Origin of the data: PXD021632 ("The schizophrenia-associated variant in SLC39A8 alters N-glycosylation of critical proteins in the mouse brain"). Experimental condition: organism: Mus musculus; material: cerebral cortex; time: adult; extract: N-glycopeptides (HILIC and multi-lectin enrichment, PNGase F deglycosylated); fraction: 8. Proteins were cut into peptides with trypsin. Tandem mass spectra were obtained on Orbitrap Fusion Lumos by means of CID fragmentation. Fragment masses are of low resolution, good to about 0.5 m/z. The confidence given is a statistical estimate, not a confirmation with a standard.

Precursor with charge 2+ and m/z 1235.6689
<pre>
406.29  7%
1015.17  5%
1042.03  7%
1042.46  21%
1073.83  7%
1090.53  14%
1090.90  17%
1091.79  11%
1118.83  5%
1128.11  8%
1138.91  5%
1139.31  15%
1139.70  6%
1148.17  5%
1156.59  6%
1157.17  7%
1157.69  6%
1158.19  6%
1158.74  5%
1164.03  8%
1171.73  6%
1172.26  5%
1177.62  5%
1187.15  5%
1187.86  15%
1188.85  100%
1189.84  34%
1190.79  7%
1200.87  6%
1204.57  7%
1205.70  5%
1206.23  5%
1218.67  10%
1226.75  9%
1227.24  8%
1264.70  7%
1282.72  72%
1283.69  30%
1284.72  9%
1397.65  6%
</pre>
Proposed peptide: (+229.16)-K(+229.16)K(+229.16)EN(+0.98)GVFEEISN(+0.98)SSGR (confidence 0.45)
Peak labels: 406.29 = y4, 1073.83 = b3, 1171.73 = b4-NH3, 1188.85 = b4, 1189.84 = b4 iso1, 1226.75 = parent-H2O++, 1264.70 = y12-H2O, 1282.72 = y12, 1283.69 = y12 iso1, 1397.65 = y13